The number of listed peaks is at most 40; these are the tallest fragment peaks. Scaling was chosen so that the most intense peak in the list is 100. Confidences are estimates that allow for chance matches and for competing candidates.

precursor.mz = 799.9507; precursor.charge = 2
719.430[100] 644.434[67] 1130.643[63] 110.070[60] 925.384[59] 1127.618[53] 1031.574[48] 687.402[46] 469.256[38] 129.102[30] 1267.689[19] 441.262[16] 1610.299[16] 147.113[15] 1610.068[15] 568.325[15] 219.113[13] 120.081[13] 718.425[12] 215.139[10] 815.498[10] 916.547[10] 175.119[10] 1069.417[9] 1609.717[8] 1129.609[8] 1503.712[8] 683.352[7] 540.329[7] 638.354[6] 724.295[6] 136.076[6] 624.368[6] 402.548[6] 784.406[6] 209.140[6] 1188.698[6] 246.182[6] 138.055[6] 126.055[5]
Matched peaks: {"147.113": "y1 +K", "246.182": "y2 +V", "687.402": "y7", "815.498": "y8 +K", "916.547": "y9 +T", "1031.574": "y10 +D", "1130.643": "y11 +V", "219.113": "b2 +AF", "469.256": "b4 +LH", "568.325": "b5 +V", "683.352": "b6 +D", "784.406": "b7 +T", "129.102": "y1-H2O", "441.262": "a4", "540.329": "a5", "110.070": "immonium H", "120.081": "immonium F"}
Top candidate: AFLHVDTKPGSSLVK (confidence 99%)
Modified residues: none
Molecular formula: C73H119N19O21
Calculated mass: 1597.8828 Da
Precursor error: +2.5 ppm
Matched intensity: 47%
Bond coverage: 8 of 14
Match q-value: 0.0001
Source protein: Putative universal stress protein (G4VIW9)
Location: 97-111
Residues the ladder does not order: A1-F2, L3-H4, P9-L13

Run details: Sample from Schistosoma mansoni. Sample conditions: material: esophageal fragment; time: adult, 45 days after mouse infection. Proteolysis: trypsin.